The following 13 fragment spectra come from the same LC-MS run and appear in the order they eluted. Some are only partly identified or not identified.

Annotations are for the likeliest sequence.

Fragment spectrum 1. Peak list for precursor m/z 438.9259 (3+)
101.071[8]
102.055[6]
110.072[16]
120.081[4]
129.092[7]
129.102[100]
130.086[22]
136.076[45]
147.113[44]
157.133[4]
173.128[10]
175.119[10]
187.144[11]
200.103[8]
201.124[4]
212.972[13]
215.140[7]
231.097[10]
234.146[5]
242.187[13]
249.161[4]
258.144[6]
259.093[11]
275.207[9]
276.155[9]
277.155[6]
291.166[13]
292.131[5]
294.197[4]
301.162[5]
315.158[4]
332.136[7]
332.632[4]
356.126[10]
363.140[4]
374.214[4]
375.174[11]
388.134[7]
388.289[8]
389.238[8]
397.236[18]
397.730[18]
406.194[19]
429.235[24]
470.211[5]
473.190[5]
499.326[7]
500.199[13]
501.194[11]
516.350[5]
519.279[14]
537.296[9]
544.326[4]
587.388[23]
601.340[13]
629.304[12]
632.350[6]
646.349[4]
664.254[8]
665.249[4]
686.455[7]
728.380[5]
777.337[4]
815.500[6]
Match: unidentified

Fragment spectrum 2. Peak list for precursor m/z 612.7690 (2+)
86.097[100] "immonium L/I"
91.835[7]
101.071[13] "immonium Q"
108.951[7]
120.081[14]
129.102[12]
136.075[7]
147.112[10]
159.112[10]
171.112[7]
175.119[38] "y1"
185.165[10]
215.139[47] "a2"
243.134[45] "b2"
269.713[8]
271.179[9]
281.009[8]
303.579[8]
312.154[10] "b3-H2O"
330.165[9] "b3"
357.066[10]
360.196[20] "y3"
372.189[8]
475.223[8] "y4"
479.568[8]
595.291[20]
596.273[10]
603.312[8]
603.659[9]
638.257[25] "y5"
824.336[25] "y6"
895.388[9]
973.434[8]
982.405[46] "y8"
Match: IESAWM[+31.9898]DGQR
Confidence in the match: 0.90
Mods: dioxidation on M6
Formula: C50H77N15O19S
Matched intensity: 65%
Bonds covered: 7 of 9
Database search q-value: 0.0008

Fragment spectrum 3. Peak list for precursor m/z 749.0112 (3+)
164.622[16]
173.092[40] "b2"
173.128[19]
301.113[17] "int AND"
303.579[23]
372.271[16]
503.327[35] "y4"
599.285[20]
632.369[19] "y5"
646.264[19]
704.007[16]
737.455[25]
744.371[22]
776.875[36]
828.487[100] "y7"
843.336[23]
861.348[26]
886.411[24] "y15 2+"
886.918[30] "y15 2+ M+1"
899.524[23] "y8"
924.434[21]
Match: TANDAGYFDNEM[+15.9949]APVEVKTR picked at isotope +1
Confidence in the match: 0.70
Not ruled out: TANDAGYFDN[+0.9840]EM[+15.9949]APVEVKTR (prob. 0.10); TAN[+0.9840]DAGYFDNEM[+15.9949]APVEVKTR (prob. 0.10)
Either deamidation, or the instrument picked a heavier isotope.

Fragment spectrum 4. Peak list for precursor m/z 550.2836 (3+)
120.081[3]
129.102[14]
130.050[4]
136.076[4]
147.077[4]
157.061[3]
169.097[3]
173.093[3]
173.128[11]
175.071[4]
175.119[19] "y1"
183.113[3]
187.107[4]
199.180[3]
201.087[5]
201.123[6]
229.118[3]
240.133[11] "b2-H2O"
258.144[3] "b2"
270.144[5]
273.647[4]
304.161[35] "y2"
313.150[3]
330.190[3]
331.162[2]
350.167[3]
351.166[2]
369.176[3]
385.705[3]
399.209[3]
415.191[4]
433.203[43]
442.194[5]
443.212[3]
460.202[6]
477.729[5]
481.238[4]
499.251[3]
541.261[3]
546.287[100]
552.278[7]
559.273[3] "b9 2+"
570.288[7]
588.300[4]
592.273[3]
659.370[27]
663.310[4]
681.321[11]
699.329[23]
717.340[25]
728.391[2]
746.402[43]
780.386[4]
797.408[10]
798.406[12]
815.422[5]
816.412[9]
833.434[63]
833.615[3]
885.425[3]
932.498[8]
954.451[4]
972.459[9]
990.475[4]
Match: EKWESVETKLNER picked at isotope +1
Confidence in the match: 0.45
Not ruled out: SLRM[+15.9949]NGVTLDLEER (prob. 0.15)
The fragments do not clearly separate these candidates.

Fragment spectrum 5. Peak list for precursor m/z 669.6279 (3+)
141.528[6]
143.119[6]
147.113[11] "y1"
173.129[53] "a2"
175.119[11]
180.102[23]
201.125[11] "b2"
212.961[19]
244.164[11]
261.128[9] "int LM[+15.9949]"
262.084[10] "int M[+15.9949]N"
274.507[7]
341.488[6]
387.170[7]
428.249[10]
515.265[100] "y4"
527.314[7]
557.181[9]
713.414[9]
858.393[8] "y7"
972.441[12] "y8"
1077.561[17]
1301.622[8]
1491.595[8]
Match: TVEN[+0.9840]GSDALM[+15.9949]NLDDPPC[+71.0371]K
Confidence in the match: 0.80

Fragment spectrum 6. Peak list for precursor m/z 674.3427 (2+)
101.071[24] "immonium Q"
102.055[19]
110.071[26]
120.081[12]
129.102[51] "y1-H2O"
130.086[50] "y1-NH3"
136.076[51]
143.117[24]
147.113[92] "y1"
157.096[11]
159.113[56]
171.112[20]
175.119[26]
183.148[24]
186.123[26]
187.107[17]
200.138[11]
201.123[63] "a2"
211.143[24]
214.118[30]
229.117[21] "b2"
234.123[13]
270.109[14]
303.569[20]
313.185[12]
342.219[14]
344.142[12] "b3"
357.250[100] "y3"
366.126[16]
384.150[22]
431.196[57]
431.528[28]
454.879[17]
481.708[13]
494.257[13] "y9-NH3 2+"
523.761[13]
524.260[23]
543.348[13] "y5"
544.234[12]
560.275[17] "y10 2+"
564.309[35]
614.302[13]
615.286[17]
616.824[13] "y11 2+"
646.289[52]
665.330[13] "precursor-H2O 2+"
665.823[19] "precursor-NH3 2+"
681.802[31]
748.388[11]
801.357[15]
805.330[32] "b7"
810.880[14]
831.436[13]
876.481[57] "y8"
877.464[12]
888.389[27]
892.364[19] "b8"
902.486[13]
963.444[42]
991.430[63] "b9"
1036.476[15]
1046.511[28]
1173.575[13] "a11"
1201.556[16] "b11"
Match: DLDQPVDSVPLK and a sodium ion in place of a proton (+21.982 Da), position not fixed by the fragments
Confidence in the match: 0.90

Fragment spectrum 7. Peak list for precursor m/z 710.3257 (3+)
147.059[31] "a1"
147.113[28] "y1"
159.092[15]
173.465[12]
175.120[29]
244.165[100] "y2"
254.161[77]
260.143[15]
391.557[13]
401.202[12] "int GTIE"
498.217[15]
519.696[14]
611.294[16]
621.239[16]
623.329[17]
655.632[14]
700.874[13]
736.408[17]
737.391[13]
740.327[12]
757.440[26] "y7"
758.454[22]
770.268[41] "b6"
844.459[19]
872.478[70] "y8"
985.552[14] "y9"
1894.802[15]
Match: C[+71.0371]SYTEDAQC[+71.0371]IDGTIEIPK picked at isotope +1
Confidence in the match: 0.90
Mods: propionamide on C1 and propionamide on C9
Formula: C89H142N22O34S2
Matched intensity: 47%
Bonds covered: 6 of 17
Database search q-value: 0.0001

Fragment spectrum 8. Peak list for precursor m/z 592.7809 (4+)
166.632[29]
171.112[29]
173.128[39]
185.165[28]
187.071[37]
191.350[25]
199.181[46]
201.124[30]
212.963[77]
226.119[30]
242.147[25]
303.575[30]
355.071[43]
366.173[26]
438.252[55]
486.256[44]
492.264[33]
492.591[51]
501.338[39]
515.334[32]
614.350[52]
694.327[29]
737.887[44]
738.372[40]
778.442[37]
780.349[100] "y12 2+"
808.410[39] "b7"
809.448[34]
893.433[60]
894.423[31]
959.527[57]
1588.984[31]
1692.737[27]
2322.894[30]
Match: IEPEEPITFC[+71.0371]EEAFVSHYR picked at isotope +1
Confidence in the match: 0.55

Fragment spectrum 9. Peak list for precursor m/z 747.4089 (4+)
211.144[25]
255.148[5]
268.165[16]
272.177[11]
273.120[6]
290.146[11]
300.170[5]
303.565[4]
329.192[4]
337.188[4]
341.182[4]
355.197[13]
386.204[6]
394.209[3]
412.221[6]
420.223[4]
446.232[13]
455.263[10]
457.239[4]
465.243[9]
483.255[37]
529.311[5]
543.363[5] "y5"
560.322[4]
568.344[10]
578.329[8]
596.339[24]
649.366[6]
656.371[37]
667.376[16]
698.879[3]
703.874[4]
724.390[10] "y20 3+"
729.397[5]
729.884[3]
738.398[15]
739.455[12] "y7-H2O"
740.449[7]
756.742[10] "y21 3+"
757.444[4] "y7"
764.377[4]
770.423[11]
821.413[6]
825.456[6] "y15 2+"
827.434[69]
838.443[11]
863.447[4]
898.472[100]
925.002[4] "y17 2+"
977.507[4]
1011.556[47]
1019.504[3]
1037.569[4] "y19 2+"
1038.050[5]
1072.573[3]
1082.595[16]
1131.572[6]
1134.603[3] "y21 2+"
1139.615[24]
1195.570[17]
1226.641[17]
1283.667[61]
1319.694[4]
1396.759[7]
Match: TVFLSGLPPPQAQPDREPAQVVDLAALR picked at isotope +1
Confidence in the match: 0.35

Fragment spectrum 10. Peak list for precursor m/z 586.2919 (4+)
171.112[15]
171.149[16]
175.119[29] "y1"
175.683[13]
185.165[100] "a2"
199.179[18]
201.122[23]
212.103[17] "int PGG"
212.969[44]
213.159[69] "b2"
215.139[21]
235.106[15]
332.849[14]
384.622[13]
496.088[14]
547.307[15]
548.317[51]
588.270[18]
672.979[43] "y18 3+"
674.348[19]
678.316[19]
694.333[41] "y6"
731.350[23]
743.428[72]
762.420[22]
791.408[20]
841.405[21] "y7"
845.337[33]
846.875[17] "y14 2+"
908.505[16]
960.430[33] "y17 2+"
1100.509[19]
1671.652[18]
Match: LVLPGGIDTHTHMQ[+0.9840]FPFMGSR
Confidence in the match: 0.45
Not ruled out: LVLPGGIDTHTHMQFPFMGSR picked at isotope +1 (prob. 0.10)
Either deamidation, or the instrument picked a heavier isotope.

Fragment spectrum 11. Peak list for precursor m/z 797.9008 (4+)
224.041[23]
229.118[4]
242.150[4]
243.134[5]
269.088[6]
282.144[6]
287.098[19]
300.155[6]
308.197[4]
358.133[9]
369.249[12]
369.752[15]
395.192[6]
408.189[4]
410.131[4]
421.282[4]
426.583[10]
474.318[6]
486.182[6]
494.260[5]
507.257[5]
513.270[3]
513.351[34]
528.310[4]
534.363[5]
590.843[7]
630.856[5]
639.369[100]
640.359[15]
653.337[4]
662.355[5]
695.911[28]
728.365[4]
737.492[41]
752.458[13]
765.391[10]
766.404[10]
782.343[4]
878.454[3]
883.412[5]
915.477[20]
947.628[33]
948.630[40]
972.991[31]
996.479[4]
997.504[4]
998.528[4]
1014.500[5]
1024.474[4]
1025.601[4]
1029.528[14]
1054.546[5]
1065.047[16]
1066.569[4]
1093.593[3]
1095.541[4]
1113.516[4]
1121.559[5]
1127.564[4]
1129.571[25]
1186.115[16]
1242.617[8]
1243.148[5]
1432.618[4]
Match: no confident match

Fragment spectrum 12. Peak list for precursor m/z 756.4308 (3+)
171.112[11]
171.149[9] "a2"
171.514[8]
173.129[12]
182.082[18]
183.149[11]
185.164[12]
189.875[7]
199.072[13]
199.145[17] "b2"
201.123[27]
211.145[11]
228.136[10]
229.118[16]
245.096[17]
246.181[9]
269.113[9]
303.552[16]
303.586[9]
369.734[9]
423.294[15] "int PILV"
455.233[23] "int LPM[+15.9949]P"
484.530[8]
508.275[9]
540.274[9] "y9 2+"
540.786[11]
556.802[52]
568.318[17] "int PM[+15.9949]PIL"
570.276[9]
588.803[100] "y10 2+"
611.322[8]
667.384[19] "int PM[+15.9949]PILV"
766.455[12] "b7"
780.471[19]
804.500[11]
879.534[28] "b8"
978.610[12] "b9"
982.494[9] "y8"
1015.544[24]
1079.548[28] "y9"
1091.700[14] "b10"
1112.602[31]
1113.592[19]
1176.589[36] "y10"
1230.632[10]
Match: VVLPM[+15.9949]PILVLPPIVM[+31.9898]SMLEK
Confidence in the match: 0.20
Not ruled out: VVLPM[+15.9949]PILVLPPIVMSM[+31.9898]LEK (prob. 0.15)
The site of the modification is ambiguous.

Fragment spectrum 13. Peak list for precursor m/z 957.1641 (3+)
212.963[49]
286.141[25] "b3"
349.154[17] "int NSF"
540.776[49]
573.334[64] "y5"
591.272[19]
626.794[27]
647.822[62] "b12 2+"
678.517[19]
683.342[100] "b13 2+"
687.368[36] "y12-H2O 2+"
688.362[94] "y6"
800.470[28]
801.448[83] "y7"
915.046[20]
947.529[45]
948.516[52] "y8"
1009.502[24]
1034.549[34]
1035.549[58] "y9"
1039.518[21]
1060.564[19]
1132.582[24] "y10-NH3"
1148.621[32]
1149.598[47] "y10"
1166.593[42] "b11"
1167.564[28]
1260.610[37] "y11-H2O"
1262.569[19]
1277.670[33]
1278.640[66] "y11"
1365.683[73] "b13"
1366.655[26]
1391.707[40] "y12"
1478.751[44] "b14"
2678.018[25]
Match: LGDPAEYAHLVQAIIENSFLN[+0.9840]GEVIR
Confidence in the match: 0.90
Mods: deamidation on N21
Formula: C129H201N33O41
Matched intensity: 65%
Bonds covered: 12 of 25
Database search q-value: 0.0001

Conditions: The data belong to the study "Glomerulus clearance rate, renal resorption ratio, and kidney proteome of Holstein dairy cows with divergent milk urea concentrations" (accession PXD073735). The analysed material came from Bos taurus. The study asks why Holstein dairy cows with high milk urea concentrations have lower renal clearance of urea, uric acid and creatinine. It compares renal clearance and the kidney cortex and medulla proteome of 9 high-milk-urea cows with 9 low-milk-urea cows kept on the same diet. Recorded for this sample: strain: German Holstein; material: kidney cortex and medulla; medium: total mixed ration, 15% crude protein. Proteins were cut into peptides with trypsin. Instrument: Q Exactive HF.